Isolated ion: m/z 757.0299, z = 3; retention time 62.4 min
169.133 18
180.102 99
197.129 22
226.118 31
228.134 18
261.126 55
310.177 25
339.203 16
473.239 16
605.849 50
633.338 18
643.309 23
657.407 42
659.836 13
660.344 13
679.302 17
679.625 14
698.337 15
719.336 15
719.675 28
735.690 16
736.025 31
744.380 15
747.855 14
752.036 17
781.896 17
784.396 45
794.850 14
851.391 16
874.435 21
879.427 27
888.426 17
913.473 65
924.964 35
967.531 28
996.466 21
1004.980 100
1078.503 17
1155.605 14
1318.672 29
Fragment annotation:
| m/z | ion |
|---|---|
| 197.13 | b2-CH4SO |
| 261.13 | b2 |
| 310.18 | y2 |
| 473.24 | y3 |
| 659.84 | y10²⁺ |
| 660.34 | y10²⁺ iso1 |
| 719.34 | y17³⁺ |
| 719.68 | y17³⁺ iso1 |
| 735.69 | p-CH4SO³⁺ |
| 736.03 | p-CH4SO³⁺ iso1 |
| 781.90 | y12²⁺ |
| 874.44 | y14²⁺ |
| 913.47 | y7 |
| 924.96 | y15²⁺ |
| 996.47 | y16-NH3²⁺ |
| 1004.98 | y16²⁺ |
| 1078.50 | y17²⁺ |
| 1155.61 | y9 |
| 1318.67 | y10 |
Rank 1: LM[Oxidation]C[Carbamidomethyl]TNAMIYNKPETIYYK, almost certain, 99%
PTMs: oxidation on M2 and carbamidomethylation on C3; Formula: C101H157N23O30S3; Calculated mass: 2268.0629 Da; Error: +2.2 ppm; Explained intensity: 50%; From protein: Bromodomain-containing protein 7 (BRD7, Q9NPI1); Protein's organism: Homo sapiens; Precursor neutral mass: 2268.068 Da; Order not shown by the fragments: N5-A6, M7-I8, N10-K11, P12-I15, Y17-K18

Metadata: The sample comes from Homo sapiens. Experimental condition: strain: U2OS; treatment: untreated; time: 0 h; extract: His10-SUMO-2 conjugate purification (denaturing). The proteins had been digested by trypsin. The peptide ions were fragmented by HCD.